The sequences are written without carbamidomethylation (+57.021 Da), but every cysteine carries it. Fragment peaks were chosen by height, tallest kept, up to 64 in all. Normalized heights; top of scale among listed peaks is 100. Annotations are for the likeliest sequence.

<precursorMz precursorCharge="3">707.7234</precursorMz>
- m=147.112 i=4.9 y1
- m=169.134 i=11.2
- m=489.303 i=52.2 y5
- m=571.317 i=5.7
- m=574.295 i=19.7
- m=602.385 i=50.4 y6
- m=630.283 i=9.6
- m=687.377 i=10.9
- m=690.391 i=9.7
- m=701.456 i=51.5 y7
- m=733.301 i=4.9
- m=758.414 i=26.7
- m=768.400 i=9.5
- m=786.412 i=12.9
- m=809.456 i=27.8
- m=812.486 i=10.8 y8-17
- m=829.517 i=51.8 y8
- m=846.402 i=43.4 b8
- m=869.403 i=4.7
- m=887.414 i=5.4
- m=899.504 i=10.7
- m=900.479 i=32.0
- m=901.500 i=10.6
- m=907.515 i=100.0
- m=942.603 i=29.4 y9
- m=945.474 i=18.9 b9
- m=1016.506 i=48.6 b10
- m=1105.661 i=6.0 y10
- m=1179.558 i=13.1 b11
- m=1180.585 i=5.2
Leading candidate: GKTEMDALVAYLQVLGTAIK - high, 90%
Modifications: none
Calculated mass: 2120.1551 Da
Intensity explained: 55%
Bond coverage: 9 of 19
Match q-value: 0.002
Precursor neutral mass: 2120.148 Da
Stretches of unproven order: G1-L8, G16-I19

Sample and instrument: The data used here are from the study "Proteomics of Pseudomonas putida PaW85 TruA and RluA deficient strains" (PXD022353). Source organism: Pseudomonas putida KT2440. Sample conditions: strain: PaW85 (KT2440 isogenic); material: whole cells; genotype: rluA deletion; medium: M9 glucose + casamino acids; time: mid-log phase. Enzyme: trypsin. MS/MS acquired on LTQ Orbitrap XL.